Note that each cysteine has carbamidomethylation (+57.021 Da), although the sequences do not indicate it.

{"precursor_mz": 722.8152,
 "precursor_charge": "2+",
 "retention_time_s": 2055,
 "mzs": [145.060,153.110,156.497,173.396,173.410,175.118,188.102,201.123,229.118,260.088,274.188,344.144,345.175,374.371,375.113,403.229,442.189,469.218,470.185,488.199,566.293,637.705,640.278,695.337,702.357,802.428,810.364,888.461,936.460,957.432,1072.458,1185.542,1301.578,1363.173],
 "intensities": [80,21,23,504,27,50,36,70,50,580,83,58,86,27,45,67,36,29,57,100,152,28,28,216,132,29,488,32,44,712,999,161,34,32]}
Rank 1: SGDLDFDEYEVR
Conf.: 99%
Runners-up: none
Chemical formula: C62H89N15O25
Monoisotopic mass: 1443.6154 Da
Error: +0.3 ppm
Protein match: DUF1707 domain-containing protein (FEAC_01190, A0A0D8FYZ4)
Protein positions: 33-44
Peak annotations: 1072.458: y8; 957.432: y7; 260.088: b3; 810.364: y6; 695.337: y5; 1185.542: y9; 566.293: y4; 488.199: b5; 274.188: y2; 145.060: b2; 201.123: int(DL-CO); 403.229: y3; 344.144: int(DLD); 470.185: b5-H2O; 229.118: int(DL); 175.118: y1

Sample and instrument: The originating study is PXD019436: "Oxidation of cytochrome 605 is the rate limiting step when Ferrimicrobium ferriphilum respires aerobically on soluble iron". The material is from Ferrimicrobium acidiphilum DSM 19497. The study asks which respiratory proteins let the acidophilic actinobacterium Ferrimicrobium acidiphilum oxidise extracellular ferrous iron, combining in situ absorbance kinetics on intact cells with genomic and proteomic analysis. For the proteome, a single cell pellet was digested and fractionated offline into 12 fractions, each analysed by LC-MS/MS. Recorded for this sample: run type: fraction series; strain: DSM 19497; material: cells; fraction: basic reverse phase fraction 03. Digestion protease: trypsin. Data were collected with HCD fragmentation on Orbitrap Fusion.